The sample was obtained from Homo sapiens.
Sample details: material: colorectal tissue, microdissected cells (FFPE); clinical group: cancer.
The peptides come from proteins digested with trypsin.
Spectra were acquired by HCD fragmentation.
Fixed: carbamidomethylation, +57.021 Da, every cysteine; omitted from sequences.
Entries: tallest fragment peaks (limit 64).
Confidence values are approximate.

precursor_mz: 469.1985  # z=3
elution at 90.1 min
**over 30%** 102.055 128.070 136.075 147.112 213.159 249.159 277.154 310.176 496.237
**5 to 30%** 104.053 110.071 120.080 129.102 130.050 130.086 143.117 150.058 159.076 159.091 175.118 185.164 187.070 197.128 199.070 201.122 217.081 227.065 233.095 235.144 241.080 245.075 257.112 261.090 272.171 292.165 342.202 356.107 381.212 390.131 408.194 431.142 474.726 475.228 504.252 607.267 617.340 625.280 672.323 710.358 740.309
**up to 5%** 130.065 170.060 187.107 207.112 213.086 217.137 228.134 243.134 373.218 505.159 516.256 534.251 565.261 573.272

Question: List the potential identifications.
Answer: {"YLMEEDEDAYK": 0.99}

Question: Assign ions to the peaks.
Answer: {"147.112": "y1", "310.176": "y2", "381.212": "y3", "496.237": "y4", "625.280": "y5", "740.309": "y6", "277.154": "b2", "408.194": "b3", "129.102": "y1-H2O", "130.086": "y1-NH3", "292.165": "y2-H2O", "607.267": "y5-H2O", "249.159": "a2", "159.076": "DA-CO internal", "187.070": "DA internal", "217.081": "ED-CO internal", "227.065": "ED-H2O internal", "233.095": "ME-CO internal", "245.075": "ED internal", "261.090": "ME internal", "390.131": "MEE internal", "431.142": "DEDA internal", "505.159": "MEED internal", "102.055": "imm. E", "104.053": "imm. M", "136.075": "imm. Y"}

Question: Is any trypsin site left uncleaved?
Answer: None were missed.

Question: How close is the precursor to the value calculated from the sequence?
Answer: The deviation from the calculated m/z of 469.1991 is -1.3 ppm.

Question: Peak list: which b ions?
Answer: b2 and b3.

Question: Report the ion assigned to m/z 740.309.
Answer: At m/z 740.309 the ion is y6, which denotes the last 6 residues (DEDAYK), charge 1+.